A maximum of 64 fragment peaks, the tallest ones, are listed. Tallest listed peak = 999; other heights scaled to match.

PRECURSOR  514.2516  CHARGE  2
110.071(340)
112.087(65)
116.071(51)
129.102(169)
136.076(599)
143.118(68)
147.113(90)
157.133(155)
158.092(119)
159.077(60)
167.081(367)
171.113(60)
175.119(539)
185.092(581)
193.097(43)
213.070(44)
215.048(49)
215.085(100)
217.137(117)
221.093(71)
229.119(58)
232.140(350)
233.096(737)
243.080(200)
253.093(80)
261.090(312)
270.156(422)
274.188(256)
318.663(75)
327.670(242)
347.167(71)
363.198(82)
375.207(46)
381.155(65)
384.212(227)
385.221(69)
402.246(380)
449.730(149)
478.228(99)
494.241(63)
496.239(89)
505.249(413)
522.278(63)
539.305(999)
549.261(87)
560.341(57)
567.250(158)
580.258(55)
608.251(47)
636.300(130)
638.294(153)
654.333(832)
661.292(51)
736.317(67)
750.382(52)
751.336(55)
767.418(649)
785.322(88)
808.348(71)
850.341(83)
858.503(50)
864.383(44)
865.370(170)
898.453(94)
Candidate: EMLDHQVR [firm]
Elemental formula: C42H70N14O14S; Monoisotopic mass: 1026.4917 Da; Bonds covered: 7 of 7; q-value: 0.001; From protein: Phenoloxidase-activating factor 2 (733001, Q1HPQ5); Order taken from the database: none
Explained peaks:
110.071 Imm-H
112.087 Imm-R-NH3
158.092 y1-NH3
175.119 y1
229.119 internal LD
233.096 a2
243.080 b2-H2O
253.093 internal DH
261.090 b2
270.156 y4++
274.188 y2
318.663 y5-H2O++
327.670 y5++
375.207 y6-H2O++
381.155 internal DHQ
384.212 y6++
385.221 y3-NH3
402.246 y3
449.730 y7++
505.249 parent-H2O++
522.278 y4-NH3
539.305 y4
608.251 b5-H2O
654.333 y5
767.418 y6
898.453 y7

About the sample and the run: Material from Bombyx mori was analysed. Conditions of this sample: material: whole animal; time: egg, freshly laid (white); stage: egg. The enzyme used for digestion was trypsin. Mass spectrometer Orbitrap Exploris 480, fragmentation HCD.